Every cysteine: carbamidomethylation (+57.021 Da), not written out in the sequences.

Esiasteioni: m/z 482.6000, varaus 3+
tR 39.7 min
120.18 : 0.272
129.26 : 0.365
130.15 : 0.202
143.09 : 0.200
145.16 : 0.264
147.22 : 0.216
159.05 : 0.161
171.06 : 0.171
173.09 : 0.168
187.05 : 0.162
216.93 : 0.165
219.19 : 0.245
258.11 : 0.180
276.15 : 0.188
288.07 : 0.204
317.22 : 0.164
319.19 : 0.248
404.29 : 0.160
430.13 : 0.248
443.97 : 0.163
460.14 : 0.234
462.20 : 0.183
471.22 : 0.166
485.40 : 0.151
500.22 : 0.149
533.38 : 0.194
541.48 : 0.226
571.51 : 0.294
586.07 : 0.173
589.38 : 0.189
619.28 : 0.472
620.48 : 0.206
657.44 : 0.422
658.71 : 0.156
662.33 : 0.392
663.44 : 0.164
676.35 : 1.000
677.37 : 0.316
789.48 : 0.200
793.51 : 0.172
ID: AKATVGEISEALEK
Conf.: secure, 99%
Next best: none found
Formula: C62H108N16O23; Monoisotopic mass: 1444.7773 Da; Backbone bonds with an ion: 6 of 13; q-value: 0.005; Residues the ladder does not order: A1-V5, G6-E7, E10-L12
What each peak is: y1-H2O 129.26 | y1 147.22 | y2 276.15 | b5 471.22 | b12 2+ 586.07 | y5 589.38 | b7 657.44 | y6 676.35 | y6 isotope 677.37 | y7 789.48

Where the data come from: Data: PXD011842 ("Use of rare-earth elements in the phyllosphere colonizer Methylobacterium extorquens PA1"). This sample is of Methylorubrum extorquens PA1 origin. The sample: strain: PA1; material: bacterial cells. Digestion enzyme: trypsin. The peptide ions were fragmented by HCD; the mass spectrometer was Orbitrap Fusion. The fragment scans are low resolution (about ±0.5 m/z).